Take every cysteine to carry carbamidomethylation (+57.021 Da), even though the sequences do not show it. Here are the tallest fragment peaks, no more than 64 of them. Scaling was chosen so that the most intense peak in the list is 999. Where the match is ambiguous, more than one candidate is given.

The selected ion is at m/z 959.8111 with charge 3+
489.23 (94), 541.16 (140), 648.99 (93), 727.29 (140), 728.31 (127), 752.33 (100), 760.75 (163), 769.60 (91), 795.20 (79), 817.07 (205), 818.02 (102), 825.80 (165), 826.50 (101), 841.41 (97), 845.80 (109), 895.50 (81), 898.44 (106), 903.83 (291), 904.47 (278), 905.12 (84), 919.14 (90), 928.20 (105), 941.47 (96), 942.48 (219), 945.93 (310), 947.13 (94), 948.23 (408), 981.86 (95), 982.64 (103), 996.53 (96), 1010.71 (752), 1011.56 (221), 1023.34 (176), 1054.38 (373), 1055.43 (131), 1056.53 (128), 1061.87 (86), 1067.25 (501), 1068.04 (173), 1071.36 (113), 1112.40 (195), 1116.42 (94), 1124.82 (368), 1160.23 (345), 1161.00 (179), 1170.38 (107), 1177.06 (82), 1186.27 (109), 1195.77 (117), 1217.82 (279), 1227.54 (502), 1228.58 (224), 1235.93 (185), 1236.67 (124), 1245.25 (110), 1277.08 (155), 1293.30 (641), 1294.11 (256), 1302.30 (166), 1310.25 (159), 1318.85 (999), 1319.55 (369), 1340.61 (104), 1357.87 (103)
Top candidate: QISDDADLGRPQLQIGFNCFLVDQK
Posterior probability: 99%
Modified residues: only the fixed ones
Elemental formula: C125H197N35O41S
Theoretical neutral mass: 2876.4127 Da
Error: -0.4 ppm
Backbone bonds with an ion: 14 of 24
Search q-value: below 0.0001
Neutral mass: 2876.411 Da
Order not fixed by the main ion series: Q1-I2, S3-D4, G9-R10, P11-Q12, L13-Q14, N18-L21, V22-D23, Q24-K25
Peak identities: 489.23 (y4); 541.16 (b5-H2O); 648.99 (b12(2+)); 727.29 (b7-H2O); 769.60 (b14(2+)); 817.07 (b15-H2O(2+)); 825.80 (b15(2+)); 841.41 (b8-NH3); 898.44 (b9-NH3); 903.83 (y15(2+)); 919.14 (b17-H2O(2+)); 928.20 (b17(2+)); 1010.71 (y17(2+)); 1023.34 (y8); 1054.38 (b10-NH3); 1055.43 (b10-NH3 iso1); 1067.25 (y18(2+)); 1071.36 (b10); 1124.82 (y19(2+)); 1160.23 (y20(2+)); 1170.38 (y9); 1186.27 (b21-H2O(2+)); 1217.82 (y21(2+)); 1227.54 (y10); 1228.58 (y10 iso1); 1293.30 (b23-H2O(2+)); 1302.30 (b23(2+)); 1318.85 (y23(2+)); 1340.61 (y11)

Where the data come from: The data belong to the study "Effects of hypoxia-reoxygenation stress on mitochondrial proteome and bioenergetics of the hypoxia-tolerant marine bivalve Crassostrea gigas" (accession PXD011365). The origin of the sample is Magallana gigas. Sample conditions: material: gill mitochondria; extract: phosphoprotein-enriched mitochondrial proteins. Protease used: trypsin. Fragment m/z values are accurate only to about 0.5.